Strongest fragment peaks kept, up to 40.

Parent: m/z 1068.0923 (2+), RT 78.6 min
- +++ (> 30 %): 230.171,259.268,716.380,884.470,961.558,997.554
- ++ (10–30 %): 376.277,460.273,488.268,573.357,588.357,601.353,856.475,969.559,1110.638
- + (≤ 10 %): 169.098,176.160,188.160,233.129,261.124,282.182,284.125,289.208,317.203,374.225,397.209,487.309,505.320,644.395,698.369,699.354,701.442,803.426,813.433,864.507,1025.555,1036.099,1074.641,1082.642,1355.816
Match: [+229.1629]-SGNIDPALIPYIM[+15.9949]EK[+229.1629]
ID confidence: 0.99
Alternative assignments: none
Molecular formula: C91[13C]8H161N19[15N]2O28S | Matched intensity: 82% | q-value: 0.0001 | From protein: Acetate kinase (ackA, P37877) | Location: 240-254 | Residues the ladder does not order: P10-M13
Annotated peaks: 169.098: int PA, 230.171: cleaved tag, 233.129: int PY-CO, 261.124: int PY, 282.182: int PAL, 284.125: int DPA, 289.208: a1, 317.203: b1, 374.225: b2, 376.277: y1, 397.209: int IDPA, 460.273: a3, 487.309: y2-H2O, 488.268: b3, 505.320: y2, 573.357: a4, 588.357: y3-CH4SO, 601.353: b4, 698.369: b5-H2O, 699.354: b5-NH3, 701.442: y4-CH4SO, 716.380: b5, 813.433: b6, 856.475: a7, 864.507: y5-CH4SO, 884.470: b7, 961.558: y6-CH4SO, 969.559: a8, 997.554: b8, 1025.555: y6, 1036.099: p-CH4SO²⁺, 1074.641: y7-CH4SO, 1082.642: a9, 1110.638: b9, 1355.816: y10-CH4SO

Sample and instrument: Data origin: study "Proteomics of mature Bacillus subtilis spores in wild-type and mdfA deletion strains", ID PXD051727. Taxon: Bacillus subtilis PY79. Recorded for this sample: strain: PY79; material: mature spores; extract: high pH reversed-phase peptide fraction; fraction: 4. Peptides were generated by digestion with trypsin. The data come from Orbitrap Fusion.